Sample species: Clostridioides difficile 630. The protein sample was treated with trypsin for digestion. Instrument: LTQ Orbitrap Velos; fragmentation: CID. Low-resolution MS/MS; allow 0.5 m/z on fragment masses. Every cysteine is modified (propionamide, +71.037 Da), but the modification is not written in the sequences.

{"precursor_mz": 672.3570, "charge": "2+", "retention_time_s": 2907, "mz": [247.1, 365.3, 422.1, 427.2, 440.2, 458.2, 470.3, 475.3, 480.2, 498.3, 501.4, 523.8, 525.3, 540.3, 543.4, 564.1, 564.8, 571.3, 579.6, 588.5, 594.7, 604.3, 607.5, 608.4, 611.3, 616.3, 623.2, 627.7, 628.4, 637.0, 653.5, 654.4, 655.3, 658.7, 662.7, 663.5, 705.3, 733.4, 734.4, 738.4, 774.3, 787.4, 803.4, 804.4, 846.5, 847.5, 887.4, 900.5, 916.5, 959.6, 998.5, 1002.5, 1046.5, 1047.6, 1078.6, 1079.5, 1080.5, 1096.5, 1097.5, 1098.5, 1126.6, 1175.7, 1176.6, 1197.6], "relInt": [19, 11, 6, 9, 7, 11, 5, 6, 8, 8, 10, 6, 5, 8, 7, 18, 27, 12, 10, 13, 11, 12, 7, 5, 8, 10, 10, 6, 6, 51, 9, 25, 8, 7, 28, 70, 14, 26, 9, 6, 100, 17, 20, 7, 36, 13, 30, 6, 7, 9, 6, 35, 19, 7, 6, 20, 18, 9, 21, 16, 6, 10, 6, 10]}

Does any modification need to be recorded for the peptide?
Nope.

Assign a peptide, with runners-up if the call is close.
APESLIEEEKAK (prob. 0.99)

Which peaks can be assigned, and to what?
475.3: y4; 604.3: y5; 733.4: y6; 846.5: y7; 959.6: y8; 1046.5: y9; 523.8: y9^2+; 1175.7: y10; 588.5: y10^2+; 637.0: y11^2+; 498.3: b5; 611.3: b6; 998.5: b9; 1126.6: b10; 1197.6: b11; 458.2: y4-17; 470.3: a5; 480.2: b5-18 or y8^2+; 663.5: precursor-18^2+; 734.4: y6 M+1; 847.5: y7 M+1; 1047.6: y9 M+1; 1176.6: y10 M+1

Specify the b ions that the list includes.
b5, b6, b9, b10 and b11.